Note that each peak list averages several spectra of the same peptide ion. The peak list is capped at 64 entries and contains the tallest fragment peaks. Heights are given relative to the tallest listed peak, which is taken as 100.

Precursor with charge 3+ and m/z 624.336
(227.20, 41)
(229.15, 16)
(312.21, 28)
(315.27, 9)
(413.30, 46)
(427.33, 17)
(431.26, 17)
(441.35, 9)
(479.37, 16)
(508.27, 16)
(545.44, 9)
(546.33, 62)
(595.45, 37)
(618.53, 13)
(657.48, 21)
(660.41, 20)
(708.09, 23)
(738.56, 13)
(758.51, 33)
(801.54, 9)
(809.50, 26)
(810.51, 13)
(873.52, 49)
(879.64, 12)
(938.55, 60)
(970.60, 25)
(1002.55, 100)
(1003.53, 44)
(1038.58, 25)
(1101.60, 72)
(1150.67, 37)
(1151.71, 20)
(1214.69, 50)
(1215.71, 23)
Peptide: ILTETVLVEDVISM[Oxidation]HR
Match confidence: 0.99
Formula: C81H139N21O27S; Monoisotopic mass: 1869.9870 Da; Bond coverage: 10 of 15; Order taken from the database: T3-E4, T5-V6, V11-I12, S13-M14, H15-R16
Fragment matches: 1002.55: y8; 1101.60: y9; 546.33: y4; 1214.69: y10; 873.52: y7; 1003.53: y8 M+1; 227.20: b2; 758.51: y6; 312.21: y2; 1215.71: y10 M+1; 708.09: y12^2+; 657.48: b6; 618.53: precursor-H2O^3+; 879.64: y15^2+; 441.35: y3-H2O

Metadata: Organism of origin: Zea mays. Fragmentation by HCD. Fragments were measured at unit resolution, so match them within 0.5 m/z.